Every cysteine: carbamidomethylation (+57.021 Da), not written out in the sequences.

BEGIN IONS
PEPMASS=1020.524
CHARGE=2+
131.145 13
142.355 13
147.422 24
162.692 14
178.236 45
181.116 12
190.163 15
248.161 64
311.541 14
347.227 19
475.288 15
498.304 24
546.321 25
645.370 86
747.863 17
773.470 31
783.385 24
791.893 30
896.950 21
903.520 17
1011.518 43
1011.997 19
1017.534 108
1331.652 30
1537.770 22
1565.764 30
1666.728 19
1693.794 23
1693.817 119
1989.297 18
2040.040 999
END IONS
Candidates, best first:
* RELVFKEDGQEYAQVTK	high, 99%
Elemental formula: C90H142N24O30; Calculated mass: 2039.0324 Da; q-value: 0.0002; Protein match: Eukaryotic translation initiation factor 4C (LOC118267011, A0A2H1WP48); Species: Spodoptera frugiperda; Precursor neutral mass: 2039.033 Da; Order not fixed by the main ion series: R1-V4, E7-D8, G9-E11, T16-K17
Assigned peaks: [(248.161, "y2"), (347.227, "y3"), (475.288, "y4"), (498.304, "b4"), (546.321, "y5"), (645.370, "b5"), (747.863, "b12²⁺"), (773.470, "b6"), (783.385, "b13²⁺"), (896.950, "b15²⁺"), (1011.518, "precursor-H2O²⁺"), (1011.997, "precursor-NH3²⁺"), (1017.534, "b8"), (1331.652, "b11"), (1537.770, "a13"), (1565.764, "b13"), (1693.817, "b14"), (2040.040, "precursor")]

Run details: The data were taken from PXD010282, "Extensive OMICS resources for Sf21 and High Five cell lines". Species in the dataset: Spodoptera frugiperda and Trichoplusia ni. The sample: strain: High Five; material: cells; extract: tryptic peptides, high pH reversed-phase prefractionated; method: MaxQuant Andromeda peak list, HCD FTMS. Cleavage enzyme: trypsin. Peaks come from MaxQuant's processed lists, in which most multiply charged fragments are given as 1+.